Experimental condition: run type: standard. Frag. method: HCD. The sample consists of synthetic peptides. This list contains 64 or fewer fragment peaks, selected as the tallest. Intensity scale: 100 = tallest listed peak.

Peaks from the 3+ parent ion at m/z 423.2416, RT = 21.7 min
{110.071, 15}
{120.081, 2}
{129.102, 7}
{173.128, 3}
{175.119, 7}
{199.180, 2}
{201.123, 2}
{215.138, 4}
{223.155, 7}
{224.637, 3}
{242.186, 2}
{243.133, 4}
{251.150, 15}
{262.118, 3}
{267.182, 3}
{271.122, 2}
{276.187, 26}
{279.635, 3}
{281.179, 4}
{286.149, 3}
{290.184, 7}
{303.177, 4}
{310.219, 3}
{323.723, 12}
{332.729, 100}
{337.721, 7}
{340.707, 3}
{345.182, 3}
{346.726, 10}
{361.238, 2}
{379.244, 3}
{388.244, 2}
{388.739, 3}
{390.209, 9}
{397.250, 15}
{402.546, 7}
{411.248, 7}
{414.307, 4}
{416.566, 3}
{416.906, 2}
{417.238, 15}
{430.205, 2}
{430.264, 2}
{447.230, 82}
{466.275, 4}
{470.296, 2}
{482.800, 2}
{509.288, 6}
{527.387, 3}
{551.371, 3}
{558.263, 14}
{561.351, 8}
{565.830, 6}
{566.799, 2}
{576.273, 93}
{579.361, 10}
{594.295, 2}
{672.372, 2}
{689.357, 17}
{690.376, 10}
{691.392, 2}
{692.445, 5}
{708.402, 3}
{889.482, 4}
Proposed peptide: HLKSLLEGSQR
Estimated probability: 0.99
Mods: none; Error: -1.2 ppm; Cleavages seen: 10 of 10; Residues whose order the peaks leave open: none
Peak identities: imm H 110.071; internal-SL-CO 173.128; y1 175.119; internal-SL 201.123; internal-LE-CO 215.138; a2 223.155; b4-H2O 2+ 224.637; internal-LK 242.186; internal-LE 243.133; b2 251.150; y5-H2O 2+ 279.635; b5-H2O 2+ 281.179; y2-NH3 286.149; b5 2+ 290.184; y2 303.177; b6-H2O 2+ 337.721; y6 2+ 345.182; b6 2+ 346.726; b3-H2O 361.238; b3 379.244; y3 390.209; b7 2+ 411.248; prec-H2O 3+ 417.238; y4-NH3 430.205; y4 447.230; b4 466.275; y9 2+ 509.288; y5-H2O 558.263; b5-H2O 561.351; y10 2+ 565.830; y5 576.273; b5 579.361; y6 689.357; b6 692.445